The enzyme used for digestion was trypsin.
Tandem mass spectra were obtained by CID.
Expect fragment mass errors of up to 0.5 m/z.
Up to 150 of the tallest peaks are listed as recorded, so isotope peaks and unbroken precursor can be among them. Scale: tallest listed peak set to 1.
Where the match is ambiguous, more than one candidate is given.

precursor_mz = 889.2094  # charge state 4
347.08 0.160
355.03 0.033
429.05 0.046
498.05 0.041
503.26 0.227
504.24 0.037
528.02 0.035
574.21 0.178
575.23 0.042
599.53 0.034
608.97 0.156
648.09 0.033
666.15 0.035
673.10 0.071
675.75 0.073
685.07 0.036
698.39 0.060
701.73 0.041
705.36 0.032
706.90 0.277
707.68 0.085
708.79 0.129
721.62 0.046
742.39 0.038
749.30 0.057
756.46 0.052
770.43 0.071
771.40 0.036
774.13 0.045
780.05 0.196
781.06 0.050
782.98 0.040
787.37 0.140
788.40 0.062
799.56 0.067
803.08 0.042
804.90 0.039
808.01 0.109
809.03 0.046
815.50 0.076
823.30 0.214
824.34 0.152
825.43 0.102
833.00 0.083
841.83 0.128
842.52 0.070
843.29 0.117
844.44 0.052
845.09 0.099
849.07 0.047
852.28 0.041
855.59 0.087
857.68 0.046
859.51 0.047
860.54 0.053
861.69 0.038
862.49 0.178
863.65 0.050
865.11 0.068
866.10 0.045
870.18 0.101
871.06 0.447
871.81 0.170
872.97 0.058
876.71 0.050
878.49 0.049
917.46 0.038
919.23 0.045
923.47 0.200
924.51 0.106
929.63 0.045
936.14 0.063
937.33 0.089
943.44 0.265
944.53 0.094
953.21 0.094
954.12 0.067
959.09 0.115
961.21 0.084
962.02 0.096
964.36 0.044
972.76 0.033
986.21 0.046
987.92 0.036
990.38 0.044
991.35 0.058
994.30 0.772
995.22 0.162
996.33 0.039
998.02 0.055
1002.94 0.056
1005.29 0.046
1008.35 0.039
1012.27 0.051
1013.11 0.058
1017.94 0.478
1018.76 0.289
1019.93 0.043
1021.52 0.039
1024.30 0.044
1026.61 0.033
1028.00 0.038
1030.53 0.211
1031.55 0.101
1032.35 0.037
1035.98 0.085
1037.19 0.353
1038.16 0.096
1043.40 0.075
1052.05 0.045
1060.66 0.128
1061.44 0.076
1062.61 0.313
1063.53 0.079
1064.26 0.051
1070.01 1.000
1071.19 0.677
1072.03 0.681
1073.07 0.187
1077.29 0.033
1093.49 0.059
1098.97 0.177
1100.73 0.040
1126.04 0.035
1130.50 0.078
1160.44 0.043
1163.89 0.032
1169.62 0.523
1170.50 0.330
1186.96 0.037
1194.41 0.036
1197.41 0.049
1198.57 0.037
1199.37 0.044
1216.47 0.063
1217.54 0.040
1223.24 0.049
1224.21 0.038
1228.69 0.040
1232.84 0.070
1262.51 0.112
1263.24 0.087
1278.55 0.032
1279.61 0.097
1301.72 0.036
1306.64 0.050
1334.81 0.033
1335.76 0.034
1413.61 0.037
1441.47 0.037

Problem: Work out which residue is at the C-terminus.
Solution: K = lysine.

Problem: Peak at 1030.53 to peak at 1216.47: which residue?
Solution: Gap of 185.94 observed, consistent with residue mass 186.08 for tryptophan (W).

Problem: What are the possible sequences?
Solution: LGVHALSCHGWVLGEHGDSSVPVWSGVNVAGVSLK
Certainty: almost certain

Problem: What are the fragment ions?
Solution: 1070.01 (b32+++), 994.30 (b29+++), 1169.62 (b23++), 1017.94 (b30+++), 871.06 (b25+++), 1037.19 (b31+++), 1062.61 (y21++), 706.90 (y14++ or b14-H2O++), 943.44 (y10), 503.26 (y5), 1030.53 (y11), 574.21 (y6), 1098.97 (b33+++), 347.08 (y3), 608.97 (y12++), 787.37 (y8), 708.79 (y21+++ or b21-H2O+++), 843.29 (y17++), 1262.51 (b24++), 1031.55 (y11 isotope), 944.53 (y10 isotope), 961.21 (b28+++), 1216.47 (y12), 788.40 (y8 isotope), 575.23 (y6 isotope), 1217.54 (y12 isotope), 504.24 (y5 isotope)

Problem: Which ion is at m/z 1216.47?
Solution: The peak at m/z 1216.47 is y12: the last 12 residues (WSGVNVAGVSLK), charge 1+.